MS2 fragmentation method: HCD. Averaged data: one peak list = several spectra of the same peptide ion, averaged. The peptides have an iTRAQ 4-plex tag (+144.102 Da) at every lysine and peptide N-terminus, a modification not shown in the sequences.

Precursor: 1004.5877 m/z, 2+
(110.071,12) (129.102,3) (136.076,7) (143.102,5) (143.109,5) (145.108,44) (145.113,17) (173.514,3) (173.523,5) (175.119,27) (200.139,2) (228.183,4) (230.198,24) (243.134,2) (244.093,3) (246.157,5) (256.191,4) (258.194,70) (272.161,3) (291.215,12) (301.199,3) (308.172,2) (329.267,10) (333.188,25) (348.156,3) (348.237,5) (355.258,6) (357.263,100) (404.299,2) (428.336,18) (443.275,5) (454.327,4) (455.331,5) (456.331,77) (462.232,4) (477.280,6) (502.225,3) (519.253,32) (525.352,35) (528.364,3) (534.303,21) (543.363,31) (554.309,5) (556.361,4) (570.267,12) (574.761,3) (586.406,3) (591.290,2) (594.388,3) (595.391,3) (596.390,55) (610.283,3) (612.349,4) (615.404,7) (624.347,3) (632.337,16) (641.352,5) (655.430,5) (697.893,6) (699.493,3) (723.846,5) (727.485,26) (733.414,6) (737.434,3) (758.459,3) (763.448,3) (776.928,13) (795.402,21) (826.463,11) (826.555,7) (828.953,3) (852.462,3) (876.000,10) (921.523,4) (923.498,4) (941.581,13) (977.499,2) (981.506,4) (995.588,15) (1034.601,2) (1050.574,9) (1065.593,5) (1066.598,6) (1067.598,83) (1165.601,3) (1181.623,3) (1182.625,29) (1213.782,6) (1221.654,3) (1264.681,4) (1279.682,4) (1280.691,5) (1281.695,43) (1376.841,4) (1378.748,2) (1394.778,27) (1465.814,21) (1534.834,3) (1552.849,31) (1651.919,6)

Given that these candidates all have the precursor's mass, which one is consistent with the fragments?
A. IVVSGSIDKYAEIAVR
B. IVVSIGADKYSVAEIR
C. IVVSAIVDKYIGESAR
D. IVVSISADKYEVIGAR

The peptide is IVVSAIVDKYIGESAR (C). Matches (b and y ions) = 13 for A, 12 for B, 30 for C and 13 for D.

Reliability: high, 99%
Fragment matches:
  136.08 Y immonium
  145.11 cleaved tag
  175.12 y1+
  230.20 a1+
  246.16 y2+
  258.19 b1+
  272.16 int(SAI)
  329.27 a2+
  333.19 y3+
  357.26 b2+
  428.34 a3+
  456.33 b3+
  462.23 y4+
  502.23 y5-NH3+
  519.25 y5+
  525.35 b4-H2O+
  534.30 y8++
  543.36 b4+
  596.39 b5-H2O+
  632.34 y6+
  641.35 y10++
  697.89 y11++
  699.49 a6+
  727.49 b6+
  733.41 y12++
  776.93 y13++
  795.40 y7+
  826.46 y14++
  826.56 b7+
  876.00 y15++
  941.58 b8+
  995.59 p-H2O++
  1050.57 y8-NH3+
  1067.60 y8+
  1165.60 y9-NH3+
  1182.63 y9+
  1213.78 b9+
  1281.70 y10+
  1376.84 b10+
  1394.78 y11+
  1465.81 y12+
  1534.83 y13-H2O+
  1552.85 y13+
  1651.92 y14+